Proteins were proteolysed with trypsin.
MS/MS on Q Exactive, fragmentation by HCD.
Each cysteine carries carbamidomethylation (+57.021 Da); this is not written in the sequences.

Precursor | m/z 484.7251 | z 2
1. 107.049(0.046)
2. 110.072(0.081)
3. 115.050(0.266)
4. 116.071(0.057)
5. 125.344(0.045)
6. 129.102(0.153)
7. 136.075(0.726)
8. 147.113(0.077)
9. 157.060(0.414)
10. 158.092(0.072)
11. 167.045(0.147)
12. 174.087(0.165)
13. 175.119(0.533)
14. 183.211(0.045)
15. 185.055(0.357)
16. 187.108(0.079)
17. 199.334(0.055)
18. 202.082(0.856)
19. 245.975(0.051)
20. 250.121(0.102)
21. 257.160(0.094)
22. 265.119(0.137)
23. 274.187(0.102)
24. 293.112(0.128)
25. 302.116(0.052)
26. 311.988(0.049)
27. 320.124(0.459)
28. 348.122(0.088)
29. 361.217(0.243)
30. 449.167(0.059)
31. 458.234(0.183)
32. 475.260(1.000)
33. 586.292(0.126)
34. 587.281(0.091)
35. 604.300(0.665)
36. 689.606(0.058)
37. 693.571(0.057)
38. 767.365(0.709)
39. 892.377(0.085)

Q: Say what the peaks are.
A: 175.119 = y1 | 274.187 = y2 | 361.217 = y3 | 475.260 = y4 | 604.300 = y5 | 767.365 = y6 | 202.082 = b2 | 158.092 = y1-NH3 | 257.160 = y2-NH3 | 458.234 = y4-NH3 | 586.292 = y5-H2O | 587.281 = y5-NH3 | 185.055 = b2-NH3 | 174.087 = a2 | 187.108 = int(SV) | 265.119 = int(YE-CO) | 293.112 = int(YE) | 136.075 = imm. Y

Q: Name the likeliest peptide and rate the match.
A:
* SNYENSVR | 99%

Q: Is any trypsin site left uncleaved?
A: No site was missed.

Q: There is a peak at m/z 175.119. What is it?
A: The peak at m/z 175.119 is the ion y1, which here means the last residue (R), charge 1+.

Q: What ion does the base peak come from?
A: The peak at m/z 475.260 belongs to y4, i.e. the last 4 residues (NSVR), charge 1+.

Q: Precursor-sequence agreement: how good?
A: Using the theoretical m/z of 484.7252, one obtains an error of -0.3 ppm.